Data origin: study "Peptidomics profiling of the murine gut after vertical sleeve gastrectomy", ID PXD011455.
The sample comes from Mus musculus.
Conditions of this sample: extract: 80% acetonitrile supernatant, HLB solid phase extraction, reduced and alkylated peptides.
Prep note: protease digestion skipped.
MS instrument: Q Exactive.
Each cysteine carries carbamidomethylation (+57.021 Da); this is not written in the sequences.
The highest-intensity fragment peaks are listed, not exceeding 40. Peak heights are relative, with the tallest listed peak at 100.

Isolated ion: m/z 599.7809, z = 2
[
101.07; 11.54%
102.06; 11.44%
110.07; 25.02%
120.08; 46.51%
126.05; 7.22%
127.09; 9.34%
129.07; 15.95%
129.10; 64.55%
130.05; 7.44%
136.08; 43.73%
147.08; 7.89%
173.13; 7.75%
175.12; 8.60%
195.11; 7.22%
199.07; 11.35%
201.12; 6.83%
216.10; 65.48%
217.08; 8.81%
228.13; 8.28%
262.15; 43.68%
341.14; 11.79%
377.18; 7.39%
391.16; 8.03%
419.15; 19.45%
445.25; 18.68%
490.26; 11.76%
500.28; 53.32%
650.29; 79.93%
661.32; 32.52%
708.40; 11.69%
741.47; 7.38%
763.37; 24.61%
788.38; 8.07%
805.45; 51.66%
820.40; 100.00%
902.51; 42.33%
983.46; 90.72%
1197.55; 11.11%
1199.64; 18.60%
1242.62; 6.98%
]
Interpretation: TNYGICLDSR
Confidence in the match: 99%
Formula: C49H79N15O18S
Monoisotopic mass: 1197.5448 Da
Error: +2.0 ppm
Bond coverage: 8 of 9
Measured neutral mass: 1197.547 Da
What each peak is: 175.12 is y1 +R, 262.15 is y2 +S, 377.18 is y3 +D, 490.26 is y4 +L, 650.29 is y5 +C, 763.37 is y6 +I, 820.40 is y7 +G, 983.46 is y8 +Y, 216.10 is b2 +TN, 199.07 is b2-NH3, 419.15 is b4-NH3, 136.08 is Imm-Y